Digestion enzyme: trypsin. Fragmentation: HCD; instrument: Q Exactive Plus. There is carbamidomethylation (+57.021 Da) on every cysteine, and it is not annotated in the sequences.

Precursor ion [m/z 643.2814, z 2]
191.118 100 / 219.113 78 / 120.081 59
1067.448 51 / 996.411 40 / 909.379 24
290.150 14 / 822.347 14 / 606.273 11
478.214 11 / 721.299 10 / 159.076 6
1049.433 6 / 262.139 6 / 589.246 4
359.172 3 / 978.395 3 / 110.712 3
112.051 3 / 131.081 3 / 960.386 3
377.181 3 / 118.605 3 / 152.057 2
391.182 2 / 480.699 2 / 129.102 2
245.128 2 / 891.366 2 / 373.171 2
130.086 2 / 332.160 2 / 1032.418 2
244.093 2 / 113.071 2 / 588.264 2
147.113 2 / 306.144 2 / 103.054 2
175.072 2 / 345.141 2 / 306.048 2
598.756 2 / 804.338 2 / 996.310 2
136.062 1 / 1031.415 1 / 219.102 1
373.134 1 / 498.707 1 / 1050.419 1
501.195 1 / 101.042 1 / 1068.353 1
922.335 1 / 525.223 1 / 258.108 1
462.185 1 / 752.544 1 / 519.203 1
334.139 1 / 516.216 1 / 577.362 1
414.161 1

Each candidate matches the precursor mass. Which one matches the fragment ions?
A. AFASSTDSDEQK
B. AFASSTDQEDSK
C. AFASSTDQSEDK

Best fit: C

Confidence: confident, 99%
Peak annotations:
- 147.113: y1+
- 262.139: y2+
- 391.182: y3+
- 478.214: y4+
- 606.273: y5+
- 721.299: y6+
- 822.347: y7+
- 909.379: y8+
- 996.411: y9+
- 498.707: y9++
- 1067.448: y10+
- 219.113: b2+
- 290.150: b3+
- 377.181: b4+
- 129.102: y1-H2O+
- 130.086: y1-NH3+
- 373.171: y3-H2O+
- 588.264: y5-H2O+
- 589.246: y5-NH3+
- 804.338: y7-H2O+
- 891.366: y8-H2O+
- 978.395: y9-H2O+
- 1049.433: y10-H2O+
- 1050.419: y10-NH3+
- 525.223: y10-H2O++
- 598.756: y11-H2O++
- 359.172: b4-H2O+
- 191.118: a2+
- 131.081: AS-CO internal
- 159.076: AS internal
- 175.072: SS internal
- 244.093: DQ internal
- 306.144: FAS internal
- 345.141: TDQ internal
- 120.081: F immonium